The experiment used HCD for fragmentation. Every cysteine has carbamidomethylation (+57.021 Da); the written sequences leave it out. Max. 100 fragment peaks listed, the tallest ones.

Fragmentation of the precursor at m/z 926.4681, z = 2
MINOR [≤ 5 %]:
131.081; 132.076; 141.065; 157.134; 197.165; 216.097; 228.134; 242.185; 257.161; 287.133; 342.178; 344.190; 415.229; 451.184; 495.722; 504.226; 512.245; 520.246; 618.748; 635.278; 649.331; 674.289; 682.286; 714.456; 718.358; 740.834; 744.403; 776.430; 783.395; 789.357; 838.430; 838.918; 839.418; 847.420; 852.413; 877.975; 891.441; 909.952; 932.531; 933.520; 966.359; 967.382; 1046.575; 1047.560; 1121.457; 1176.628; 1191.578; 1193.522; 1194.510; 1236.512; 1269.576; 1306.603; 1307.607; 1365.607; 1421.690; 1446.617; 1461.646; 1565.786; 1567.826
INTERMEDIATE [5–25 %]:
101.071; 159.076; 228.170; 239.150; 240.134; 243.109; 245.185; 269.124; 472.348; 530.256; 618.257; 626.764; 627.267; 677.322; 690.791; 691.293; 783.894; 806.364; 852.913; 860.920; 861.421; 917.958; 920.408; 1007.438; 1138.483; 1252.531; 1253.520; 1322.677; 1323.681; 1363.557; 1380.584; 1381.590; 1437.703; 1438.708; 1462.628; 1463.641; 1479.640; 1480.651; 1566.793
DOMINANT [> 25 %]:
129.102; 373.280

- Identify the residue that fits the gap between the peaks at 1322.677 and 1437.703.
  Gap: 115.026 | Match: aspartate (D) | Residue mass: 115.027

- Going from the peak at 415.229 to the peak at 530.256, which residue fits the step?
  Taking the difference yields 115.027, in agreement with aspartate (D), residue mass 115.027.

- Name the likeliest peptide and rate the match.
  1. ASQKDFENSMNQVKLL [firm, 99%]

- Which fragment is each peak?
  - 101.07: immonium Q
- 131.08: a2
- 141.07: b2-H2O
- 159.08: b2
- 245.19: y2
- 269.12: b3-H2O
- 287.13: b3
- 342.18: internal NQV
- 344.19: internal SQK
- 373.28: y3
- 415.23: b4
- 472.35: y4
- 504.23: b9++
- 512.25: b5-H2O
- 530.26: b5
- 618.26: b11-NH3++
- 626.76: b11++
- 627.27: b11++ iso1
- 649.33: a6
- 677.32: b6
- 682.29: b12-NH3++
- 690.79: b12++
- 691.29: b12++ iso1
- 714.46: y6
- 783.40: y13++
- 806.36: b7
- 838.43: y14-H2O++
- 838.92: y14-NH3++
- 847.42: y14++
- 852.41: b15-NH3++
- 852.91: b15-NH3++ iso1
- 860.92: b15++
- 917.96: precursor-NH3++
- 920.41: b8
- 932.53: y8
- 1007.44: b9
- 1046.58: y9
- 1121.46: b10-NH3
- 1138.48: b10
- 1252.53: b11
- 1322.68: y11
- 1323.68: y11 iso1
- 1363.56: b12-NH3
- 1380.58: b12
- 1381.59: b12 iso1
- 1437.70: y12
- 1438.71: y12 iso1
- 1461.65: b13-H2O
- 1462.63: b13-NH3
- 1463.64: b13-NH3 iso1
- 1479.64: b13
- 1565.79: y13
- 1566.79: y13 iso1

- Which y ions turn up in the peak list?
  y2, y3, y4, y6, y8, y9, y11, y12, y13 and y14.